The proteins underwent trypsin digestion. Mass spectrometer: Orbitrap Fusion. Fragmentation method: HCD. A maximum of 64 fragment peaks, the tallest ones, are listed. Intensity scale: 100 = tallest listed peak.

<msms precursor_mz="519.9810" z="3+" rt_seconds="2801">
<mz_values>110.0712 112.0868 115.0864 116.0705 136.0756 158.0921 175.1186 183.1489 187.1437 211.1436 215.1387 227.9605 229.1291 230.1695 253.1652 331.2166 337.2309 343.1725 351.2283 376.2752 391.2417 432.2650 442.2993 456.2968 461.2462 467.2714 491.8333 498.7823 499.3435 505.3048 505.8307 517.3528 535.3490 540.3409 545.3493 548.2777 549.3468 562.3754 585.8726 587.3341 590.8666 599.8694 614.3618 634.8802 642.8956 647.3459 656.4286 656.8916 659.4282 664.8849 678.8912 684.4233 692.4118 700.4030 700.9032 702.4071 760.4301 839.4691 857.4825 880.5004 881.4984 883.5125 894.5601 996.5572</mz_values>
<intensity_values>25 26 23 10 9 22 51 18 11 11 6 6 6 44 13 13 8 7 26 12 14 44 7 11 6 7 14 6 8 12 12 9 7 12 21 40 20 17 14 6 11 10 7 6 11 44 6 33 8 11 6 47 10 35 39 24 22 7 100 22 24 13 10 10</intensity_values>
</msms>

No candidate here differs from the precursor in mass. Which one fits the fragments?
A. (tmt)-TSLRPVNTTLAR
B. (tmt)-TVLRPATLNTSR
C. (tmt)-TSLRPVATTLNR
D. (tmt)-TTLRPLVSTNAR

D = (tmt)-TTLRPLVSTNAR. b and y ions matched to peaks: 5 for A, 4 for B, 4 for C and 17 for D.

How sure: 99%
Peak identities:
| m/z | ion |
|---|---|
| 112.0868 | immonium R-NH3 |
| 158.0921 | y1-NH3 |
| 175.1186 | y1 |
| 183.1489 | int. PL-CO |
| 187.1437 | int. TL-CO |
| 211.1436 | int. PL |
| 215.1387 | int. TL |
| 229.1291 | y2-NH3 |
| 230.1695 | whole tag |
| 331.2166 | b1 |
| 343.1725 | y3-NH3 |
| 351.2283 | b4++ |
| 391.2417 | b5-NH3++ |
| 432.2650 | b2 |
| 456.2968 | b6++ |
| 461.2462 | y4 |
| 498.7823 | y9-NH3++ |
| 505.8307 | b7++ |
| 517.3528 | a3 |
| 540.3409 | b8-H2O++ |
| 545.3493 | b3 |
| 548.2777 | y5 |
| 549.3468 | b8++ |
| 590.8666 | b9-H2O++ |
| 599.8694 | b9++ |
| 614.3618 | y11++ |
| 647.3459 | y6 |
| 656.8916 | b10++ |
| 684.4233 | b4-NH3 |
| 692.4118 | b11++ |
| 760.4301 | y7 |
| 839.4691 | y8-H2O |
| 857.4825 | y8 |
| 894.5601 | b6-NH3 |
| 996.5572 | y9-NH3 |